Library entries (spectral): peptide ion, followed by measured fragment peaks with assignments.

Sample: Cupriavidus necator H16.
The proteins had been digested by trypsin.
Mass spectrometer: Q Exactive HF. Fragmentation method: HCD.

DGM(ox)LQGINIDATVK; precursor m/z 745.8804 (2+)
peak 120.0480 9
peak 129.1024 7 (y1-H2O+)
peak 130.0862 4 (y1-NH3+)
peak 136.0759 5
peak 147.1128 11 (y1+)
peak 148.0427 4
peak 173.0558 4 (b2+)
peak 205.0644 3 (int GM(ox))
peak 233.1322 4
peak 242.1498 4 (int LQ)
peak 246.1814 8 (y2+)
peak 249.1599 4
peak 256.0928 9 (b3-CH4SO+)
peak 271.1765 6
peak 277.1552 4
peak 299.1715 11 (int LQG)
peak 302.0805 14 (b3-H2O+)
peak 320.0912 100 (b3+)
peak 322.0848 3
peak 333.2133 10
peak 341.1816 4
peak 347.2290 10 (y3+)
peak 357.1400 7
peak 368.1928 8
peak 375.1498 3
peak 405.1804 7 (a4+)
peak 413.2589 4
peak 418.2659 13 (y4+)
peak 433.1755 12 (b4+)
peak 446.2980 6
peak 447.3007 9
peak 450.2014 3
peak 456.2099 6
peak 467.2612 5
peak 468.2648 10
peak 481.2799 3
peak 482.2808 6
peak 497.2348 11 (b5-CH4SO+)
peak 500.2910 4
peak 505.2550 7
peak 509.2729 3
peak 533.2933 16 (y5+)
peak 561.2343 5 (b5+)
peak 581.3495 6
peak 603.3901 4
peak 618.2556 5 (b6+)
peak 646.3777 7 (y6+)
peak 667.3419 5 (b7-CH4SO+)
peak 705.3692 5
peak 713.8807 8 (prec-CH4SO++)
peak 721.3290 7
peak 727.4547 5
peak 760.4208 30 (y7+)
peak 766.4094 3
peak 820.3975 4
peak 873.5053 10 (y8+)
peak 907.4302 20
peak 930.5259 80 (y9+)
peak 1020.5152 20
peak 1040.5762 5 (y10-H2O+)
peak 1041.5597 24 (y10-NH3+)
peak 1058.5856 27 (y10+)
peak 1119.5841 6
peak 1171.6687 20 (y11+)
How sure: secure